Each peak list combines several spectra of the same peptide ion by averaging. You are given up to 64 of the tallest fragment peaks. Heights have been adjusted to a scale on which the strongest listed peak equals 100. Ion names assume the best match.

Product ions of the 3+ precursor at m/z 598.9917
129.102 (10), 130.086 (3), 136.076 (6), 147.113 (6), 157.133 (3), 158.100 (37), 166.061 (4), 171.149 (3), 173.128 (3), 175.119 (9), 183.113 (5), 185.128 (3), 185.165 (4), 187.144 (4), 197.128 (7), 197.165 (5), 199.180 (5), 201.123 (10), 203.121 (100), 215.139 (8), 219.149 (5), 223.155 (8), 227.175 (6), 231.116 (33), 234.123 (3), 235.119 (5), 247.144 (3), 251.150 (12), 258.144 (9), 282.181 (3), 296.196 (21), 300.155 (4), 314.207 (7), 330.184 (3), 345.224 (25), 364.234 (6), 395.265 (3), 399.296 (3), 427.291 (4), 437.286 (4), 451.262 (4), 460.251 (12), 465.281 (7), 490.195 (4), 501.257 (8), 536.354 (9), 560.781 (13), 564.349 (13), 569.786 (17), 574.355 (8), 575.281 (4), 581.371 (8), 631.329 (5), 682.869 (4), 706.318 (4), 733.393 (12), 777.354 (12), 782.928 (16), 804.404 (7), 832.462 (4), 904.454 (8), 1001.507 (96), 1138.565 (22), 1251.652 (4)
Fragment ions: 175.12 (y1 +R), 345.22 (y3 +GL), 460.25 (y4 +D), 575.28 (y5 +D), 706.32 (y6 +M), 777.35 (y7 +A), 904.45 (y8 +I(+14.02)), 1001.51 (y9 +P), 501.26 (y9++), 1138.57 (y10 +H), 569.79 (y10++), 1251.65 (y11 +I), 682.87 (y12++ +L), 733.39 (y13++ +T), 782.93 (y14++ +V), 832.46 (y15++ +V), 231.12 (b2 +MV), 330.18 (b3 +V), 560.78 (y10-H2O++), 203.12 (a2), 173.13 (internal VT-CO), 183.11 (internal VT-H2O), 187.14 (internal TL-CO), 197.13 (internal TL-H2O), 199.18 (internal LI-CO), 201.12 (internal VT), 215.14 (internal TL), 223.16 (internal IH-CO), 227.18 (internal LI), 235.12 (internal HP), 251.15 (internal IH), 296.20 (internal PI(+14.02)A), 314.21 (internal VTL), 364.23 (internal LIH), 427.29 (internal VTLI), 465.28 (internal TLIH)
Hits:
1. MVVTLIHPI(+14.02)AMDDGLR, 0.99
Mods: methylation on I9 | Elemental formula: C79H135N21O22S2 | Explained intensity: 74% | Bonds covered: 14 of 15

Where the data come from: The sample under study is from Escherichia coli. MS2 fragmentation method: HCD.